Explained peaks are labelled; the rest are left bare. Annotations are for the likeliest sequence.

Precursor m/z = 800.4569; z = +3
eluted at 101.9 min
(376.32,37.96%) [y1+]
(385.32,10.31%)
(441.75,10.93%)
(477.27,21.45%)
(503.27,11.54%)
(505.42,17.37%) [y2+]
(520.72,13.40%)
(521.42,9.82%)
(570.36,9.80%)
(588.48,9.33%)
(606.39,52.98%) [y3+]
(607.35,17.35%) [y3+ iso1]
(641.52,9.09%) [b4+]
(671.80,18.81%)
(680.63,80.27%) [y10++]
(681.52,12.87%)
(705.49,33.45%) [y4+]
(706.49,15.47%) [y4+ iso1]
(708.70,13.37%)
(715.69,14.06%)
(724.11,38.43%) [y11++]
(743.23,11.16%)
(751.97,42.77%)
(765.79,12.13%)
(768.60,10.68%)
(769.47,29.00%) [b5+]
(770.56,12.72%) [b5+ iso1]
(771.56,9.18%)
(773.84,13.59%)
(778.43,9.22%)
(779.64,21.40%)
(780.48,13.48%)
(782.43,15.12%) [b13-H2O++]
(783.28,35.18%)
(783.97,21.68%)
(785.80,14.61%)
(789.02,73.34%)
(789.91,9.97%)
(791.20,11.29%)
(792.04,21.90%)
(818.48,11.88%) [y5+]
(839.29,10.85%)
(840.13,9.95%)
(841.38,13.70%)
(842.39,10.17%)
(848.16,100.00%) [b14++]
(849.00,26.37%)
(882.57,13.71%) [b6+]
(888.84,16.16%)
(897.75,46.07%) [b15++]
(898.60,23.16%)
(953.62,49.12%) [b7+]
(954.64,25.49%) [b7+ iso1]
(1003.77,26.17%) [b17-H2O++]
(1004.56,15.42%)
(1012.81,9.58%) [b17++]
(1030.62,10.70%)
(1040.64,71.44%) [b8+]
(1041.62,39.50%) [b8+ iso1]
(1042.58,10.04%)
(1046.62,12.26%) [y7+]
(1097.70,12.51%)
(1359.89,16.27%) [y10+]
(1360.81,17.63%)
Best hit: (tmt)-VNVVQLASPSENNLVTEK(tmt), secure
Molecular formula: C99[13C]8H181N25[15N]2O34; Precursor error: +0.6 ppm; Bond coverage: 11 of 17; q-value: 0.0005; Protein match: Dystonin (DST, Q03001); Location: 2664-2681; Protein's organism: Homo sapiens

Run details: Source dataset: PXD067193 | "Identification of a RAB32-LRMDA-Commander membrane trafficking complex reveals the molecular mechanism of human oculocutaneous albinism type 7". Organism: Homo sapiens. GFP-trap pulldowns from stably transduced cells; on-bead reduction, alkylation, trypsin digestion; TMT 10plex/TMTpro16 labelling, pooling, high-pH RP fractionation; nano-LC Orbitrap Fusion SPS-MS3 data-dependent acquisition; Proteome Discoverer quantification. Experimental condition: material: GFP-trap pulldown from cultured cells; treatment: GFP-trap pull-down; method: TMT 10plex, high-pH fractionated, SPS-MS3, Proteome Discoverer result file. Proteins were cut into peptides with trypsin. Fragmentation used: CID. Low-resolution MS/MS; allow 0.5 m/z on fragment masses.